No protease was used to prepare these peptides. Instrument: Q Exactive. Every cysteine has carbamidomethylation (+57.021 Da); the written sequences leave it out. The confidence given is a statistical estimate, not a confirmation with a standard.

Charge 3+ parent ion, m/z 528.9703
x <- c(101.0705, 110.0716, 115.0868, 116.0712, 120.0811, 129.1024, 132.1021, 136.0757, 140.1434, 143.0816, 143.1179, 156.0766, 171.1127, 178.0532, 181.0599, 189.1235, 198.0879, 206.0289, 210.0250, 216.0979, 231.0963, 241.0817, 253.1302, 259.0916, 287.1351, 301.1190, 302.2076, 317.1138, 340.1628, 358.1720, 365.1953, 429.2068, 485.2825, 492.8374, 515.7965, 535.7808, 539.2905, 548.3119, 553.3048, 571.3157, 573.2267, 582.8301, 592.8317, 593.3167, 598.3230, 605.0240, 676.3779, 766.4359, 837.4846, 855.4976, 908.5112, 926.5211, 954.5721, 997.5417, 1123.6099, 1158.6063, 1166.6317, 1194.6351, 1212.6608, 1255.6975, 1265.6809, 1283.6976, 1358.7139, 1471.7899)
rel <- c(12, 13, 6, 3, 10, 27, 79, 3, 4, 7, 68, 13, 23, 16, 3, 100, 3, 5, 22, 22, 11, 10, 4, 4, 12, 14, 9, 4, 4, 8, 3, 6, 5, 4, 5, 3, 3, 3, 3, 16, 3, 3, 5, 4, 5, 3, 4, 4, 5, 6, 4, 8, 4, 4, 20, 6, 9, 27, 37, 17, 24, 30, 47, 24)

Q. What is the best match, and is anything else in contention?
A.
* EEGKKLVAASQAALGL, confident, 99%

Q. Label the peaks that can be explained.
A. imm. Q (101.07), internal AA-CO (115.09), y1+ (132.10), internal AA (143.08), y2-H2O+ (171.11), y2+ (189.12), internal SQ-H2O (198.09), internal SQ (216.10), a2+ (231.10), b2-H2O+ (241.08), b2+ (259.09), internal ASQ (287.14), y3+ (302.21), internal AASQ (358.17), b11++ (571.32), b12-NH3++ (598.32), b8-H2O+ (837.48), b8+ (855.50), b11-H2O+ (1123.61), b12+ (1212.66), a13+ (1255.70), b13-H2O+ (1265.68), b13+ (1283.70)

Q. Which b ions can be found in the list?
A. b2, b8, b11, b12 and b13.

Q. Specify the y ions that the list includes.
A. y1, y2 and y3.

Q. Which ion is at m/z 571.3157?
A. The ion b11++ accounts for m/z 571.3157: the first 11 residues (EEGKKLVAASQ), charge 2+.

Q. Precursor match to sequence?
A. The calculated m/z equals 528.9700; accordingly, the error equals +0.5 ppm.